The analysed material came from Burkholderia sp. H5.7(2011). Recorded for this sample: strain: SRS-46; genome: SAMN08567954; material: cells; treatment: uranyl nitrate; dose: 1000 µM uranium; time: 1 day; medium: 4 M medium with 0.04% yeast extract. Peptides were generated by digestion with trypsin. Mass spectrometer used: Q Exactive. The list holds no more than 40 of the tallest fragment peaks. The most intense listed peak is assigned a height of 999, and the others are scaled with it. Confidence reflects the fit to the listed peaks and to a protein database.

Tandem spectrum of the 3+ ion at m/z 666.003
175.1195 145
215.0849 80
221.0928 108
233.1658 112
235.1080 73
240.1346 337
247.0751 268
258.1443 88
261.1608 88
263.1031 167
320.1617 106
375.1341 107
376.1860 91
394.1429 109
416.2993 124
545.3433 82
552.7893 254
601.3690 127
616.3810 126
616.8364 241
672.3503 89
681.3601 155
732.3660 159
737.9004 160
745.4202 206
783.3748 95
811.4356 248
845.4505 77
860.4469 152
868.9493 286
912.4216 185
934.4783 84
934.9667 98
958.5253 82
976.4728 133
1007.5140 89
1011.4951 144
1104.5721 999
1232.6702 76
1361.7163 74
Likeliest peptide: GAMDFIEKPFDEAELRK (0.99)
Mods: none | Monoisotopic mass: 1994.9772 Da | Share of listed intensity explained: 76% | Cleavages seen: 13 of 16 | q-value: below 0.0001 | From protein: Response regulator (styR, A0A095FFG9) | Location: 107-123 | Measured neutral mass: 1994.987 Da | Order not shown by the fragments: G1-A2, L15-K17
Peaks accounted for: 416.2993: y3 +LRK, 545.3433: y4 +E, 616.3810: y5 +A, 745.4202: y6 +E, 860.4469: y7 +D, 1007.5140: y8 +F, 1104.5721: y9 +P, 552.7893: y9++, 1232.6702: y10 +K, 616.8364: y10++, 1361.7163: y11 +E, 681.3601: y11++, 737.9004: y12++ +I, 811.4356: y13++ +F, 868.9493: y14++ +D, 934.4783: y15++ +M, 375.1341: b4, 672.3503: y11-H2O++, 233.1658: int. FI-CO, 235.1080: int. DF-CO, 240.1346: int. EK-H2O, 247.0751: int. MD, 258.1443: int. EK, 261.1608: int. FI, 263.1031: int. DF, 376.1860: int. DFI, 394.1429: int. MDF